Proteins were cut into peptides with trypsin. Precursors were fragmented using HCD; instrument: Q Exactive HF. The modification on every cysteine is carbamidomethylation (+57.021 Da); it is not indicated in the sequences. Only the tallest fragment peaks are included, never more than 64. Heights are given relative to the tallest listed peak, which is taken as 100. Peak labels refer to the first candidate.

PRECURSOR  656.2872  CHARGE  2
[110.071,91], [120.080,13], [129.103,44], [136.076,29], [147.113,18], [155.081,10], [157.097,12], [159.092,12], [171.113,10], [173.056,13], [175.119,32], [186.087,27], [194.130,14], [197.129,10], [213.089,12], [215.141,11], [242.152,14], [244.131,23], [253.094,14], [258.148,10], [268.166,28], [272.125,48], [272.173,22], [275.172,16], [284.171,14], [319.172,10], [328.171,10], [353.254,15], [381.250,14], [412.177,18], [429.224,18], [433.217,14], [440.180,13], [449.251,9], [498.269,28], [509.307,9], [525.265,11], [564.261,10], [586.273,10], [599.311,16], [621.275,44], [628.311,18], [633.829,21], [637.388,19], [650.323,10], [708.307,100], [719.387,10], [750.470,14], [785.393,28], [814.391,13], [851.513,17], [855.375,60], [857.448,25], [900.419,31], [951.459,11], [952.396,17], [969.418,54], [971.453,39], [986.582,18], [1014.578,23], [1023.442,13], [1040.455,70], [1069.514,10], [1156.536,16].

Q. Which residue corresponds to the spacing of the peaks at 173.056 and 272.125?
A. Observed difference: 99.069. Matching residue: valine (V). Residue mass: 99.068.

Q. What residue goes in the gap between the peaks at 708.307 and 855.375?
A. The two peaks differ by 147.068; this matches phenylalanine (F), residue mass 147.068.

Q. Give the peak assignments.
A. [(175.119, "y1 +R"), (319.172, "y3 +GS"), (433.217, "y4 +N"), (621.275, "y6 +GM"), (708.307, "y7 +S"), (855.375, "y8 +F"), (969.418, "y9 +N"), (1040.455, "y10 +A"), (173.056, "b2 +DG"), (272.125, "b3 +V"), (952.396, "y9-NH3"), (440.180, "b5-NH3"), (244.131, "a3"), (120.080, "immonium F")]

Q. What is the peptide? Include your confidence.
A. DGVANFSGMNGSR
Posterior probability: 0.99

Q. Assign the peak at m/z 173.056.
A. The ion at m/z 173.056 is b2, corresponding to the first 2 residues (DG), charge 1+.

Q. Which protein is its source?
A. LOC511106 protein (LOC511106, A8E4Q3), residues 309 to 321.

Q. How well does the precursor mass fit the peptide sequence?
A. The error is -5.7 ppm relative to the theoretical m/z of 656.2910.

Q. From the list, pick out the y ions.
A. y1, y3, y4, y6, y7, y8, y9 and y10.